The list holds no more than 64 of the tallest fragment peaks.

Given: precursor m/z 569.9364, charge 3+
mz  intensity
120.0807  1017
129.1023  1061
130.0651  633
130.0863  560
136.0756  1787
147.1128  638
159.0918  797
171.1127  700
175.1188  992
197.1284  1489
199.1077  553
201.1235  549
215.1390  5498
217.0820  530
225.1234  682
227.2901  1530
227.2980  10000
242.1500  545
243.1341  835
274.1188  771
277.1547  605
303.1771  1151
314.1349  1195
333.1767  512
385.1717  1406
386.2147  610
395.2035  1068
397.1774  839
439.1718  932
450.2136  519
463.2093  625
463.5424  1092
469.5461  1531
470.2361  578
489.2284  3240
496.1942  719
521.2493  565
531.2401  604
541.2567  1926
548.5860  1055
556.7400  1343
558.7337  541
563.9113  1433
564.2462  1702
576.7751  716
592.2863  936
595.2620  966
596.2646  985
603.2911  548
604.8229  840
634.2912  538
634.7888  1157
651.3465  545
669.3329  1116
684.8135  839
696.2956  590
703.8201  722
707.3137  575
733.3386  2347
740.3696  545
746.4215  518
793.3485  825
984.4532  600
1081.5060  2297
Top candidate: EIPTDAPWEAQHADK, confident, 99%
Formula: C75H110N20O26
Calculated mass: 1706.7900 Da
Precursor error: -1.5 ppm
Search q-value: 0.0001
Source protein: Amine oxidase [flavin-containing] A (MAOA, P21397)
Location: 137-151
Protein's organism: Homo sapiens
Order taken from the database: E1-I2, W8-E9, A10-Q11, A13-D14
Annotation:
- 129.1023: y1-H2O
- 130.0863: y1-NH3
- 147.1128: y1
- 159.0918: immonium W
- 215.1390: a2
- 225.1234: b2-H2O
- 243.1341: b2
- 314.1349: internal-PTD
- 333.1767: y3
- 385.1717: internal-PTDA
- 470.2361: y4
- 489.2284: y13+++
- 541.2567: y9++
- 576.7751: y10++
- 634.2912: y11++
- 669.3329: y6
- 684.8135: y12++
- 733.3386: y13++
- 984.4532: y8
- 1081.5060: y9

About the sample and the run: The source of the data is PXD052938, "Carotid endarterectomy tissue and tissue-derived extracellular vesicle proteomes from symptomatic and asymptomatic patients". The sample under study is from Homo sapiens. Proteins were subjected to digestion with trypsin. MS2 spectra: HCD, acquired on Orbitrap Exploris 480.